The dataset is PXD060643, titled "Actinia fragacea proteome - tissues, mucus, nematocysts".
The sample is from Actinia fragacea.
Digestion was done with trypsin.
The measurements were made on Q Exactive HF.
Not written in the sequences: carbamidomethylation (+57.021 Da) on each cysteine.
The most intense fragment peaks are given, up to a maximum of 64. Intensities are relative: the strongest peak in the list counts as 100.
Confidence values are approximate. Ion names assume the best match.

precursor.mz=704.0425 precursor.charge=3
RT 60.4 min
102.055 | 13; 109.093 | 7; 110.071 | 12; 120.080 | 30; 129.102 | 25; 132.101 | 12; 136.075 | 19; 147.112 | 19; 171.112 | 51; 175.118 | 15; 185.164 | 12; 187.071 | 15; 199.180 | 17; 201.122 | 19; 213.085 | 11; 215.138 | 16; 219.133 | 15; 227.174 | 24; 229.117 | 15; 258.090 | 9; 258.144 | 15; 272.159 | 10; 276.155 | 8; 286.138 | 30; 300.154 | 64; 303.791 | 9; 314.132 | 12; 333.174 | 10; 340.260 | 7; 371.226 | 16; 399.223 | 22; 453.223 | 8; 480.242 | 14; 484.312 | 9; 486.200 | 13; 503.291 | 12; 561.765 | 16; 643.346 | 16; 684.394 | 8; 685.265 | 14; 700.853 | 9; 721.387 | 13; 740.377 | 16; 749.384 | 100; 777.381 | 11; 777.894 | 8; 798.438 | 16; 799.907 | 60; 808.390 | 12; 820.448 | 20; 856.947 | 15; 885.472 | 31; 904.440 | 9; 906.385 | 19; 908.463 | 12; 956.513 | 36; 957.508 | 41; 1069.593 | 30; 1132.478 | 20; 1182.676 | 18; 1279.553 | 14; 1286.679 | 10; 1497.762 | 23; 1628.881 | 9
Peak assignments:
m/z 147.112: y1 +K
m/z 276.155: y2 +E
m/z 333.174: y3 +G
m/z 480.242: y4 +F
m/z 721.387: y6 +QI
m/z 820.448: y7 +V
m/z 957.508: y8 +H
m/z 643.346: y11++ +TNL
m/z 700.853: y12++ +D
m/z 1497.762: y13 +P
m/z 749.384: y13++
m/z 799.907: y14++ +T
m/z 171.112: b2 +LG
m/z 300.154: b3 +E
m/z 399.223: b4 +V
m/z 129.102: y1-H2O
m/z 258.144: y2-H2O
m/z 740.377: y13-H2O++
m/z 908.463: b9-H2O
m/z 272.159: a3
m/z 371.226: a4
m/z 187.071: GE internal
m/z 201.122: EV-CO internal
m/z 213.085: PD internal
m/z 215.138: LT internal
m/z 229.117: EV internal
m/z 286.138: GEV internal
m/z 314.132: TPD internal
m/z 102.055: immonium E
m/z 110.071: immonium H
m/z 120.080: immonium F
Shortlist:
1. LGEVLTPDTNLHVQIFGEK - 0.99
Modified residues: none
Chemical formula: C95H152N24O30
Theoretical neutral mass: 2109.1106 Da
Share of listed intensity explained: 60%
Residues whose order the peaks leave open: L1-G2, T9-L11, Q14-I15
Probably co-isolated: LIILASGGPAELVR (2+, m/z 704.93): y1 175.118, b2 227.174, b3 340.260, y8 798.438, y9 885.472, y10 956.513, y11 1069.593, y12 1182.676